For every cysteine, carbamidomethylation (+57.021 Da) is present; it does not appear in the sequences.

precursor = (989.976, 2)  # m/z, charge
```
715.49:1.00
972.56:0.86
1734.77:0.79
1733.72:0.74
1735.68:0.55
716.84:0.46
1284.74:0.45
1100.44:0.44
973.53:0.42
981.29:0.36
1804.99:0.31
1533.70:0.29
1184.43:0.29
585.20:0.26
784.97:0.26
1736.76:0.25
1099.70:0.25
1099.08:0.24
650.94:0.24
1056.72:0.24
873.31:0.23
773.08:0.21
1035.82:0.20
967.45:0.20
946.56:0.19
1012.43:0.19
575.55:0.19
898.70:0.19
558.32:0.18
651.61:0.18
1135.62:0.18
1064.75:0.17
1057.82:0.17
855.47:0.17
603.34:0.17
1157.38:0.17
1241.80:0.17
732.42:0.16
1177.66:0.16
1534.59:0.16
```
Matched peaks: 715.49 -> y13^2+ | 1734.77 -> b16 13C | 1733.72 -> b16 | 981.29 -> parent-18^2+ | 1804.99 -> b17 | 1533.70 -> b14 | 650.94 -> y12^2+ | 873.31 -> y16^2+ | 773.08 -> y14^2+ | 1012.43 -> y9-17 | 575.55 -> y5 | 558.32 -> y5-17 | 732.42 -> b7-18 | 1177.66 -> b11 | 1534.59 -> b14 13C
Top hit: FSAEDEALSNIAREAEAR, probability 0.99
Calculated monoisotopic mass: 1977.9392 Da; Bond coverage: 9 of 17; Measured neutral mass: 1977.937 Da; Order taken from the database: F1-S2, A3-E4, A7-I11, A12-R13, A15-E16

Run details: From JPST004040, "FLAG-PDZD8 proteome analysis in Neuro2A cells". The sample under study is from Mus musculus. Sample details: strain: Neuro2A; material: cells; extract: anti-FLAG immunoprecipitate, SDS-PAGE gel. The sample was digested using trypsin. What were the spectra measured on? LTQ Orbitrap. Expect fragment mass errors of up to 0.5 m/z.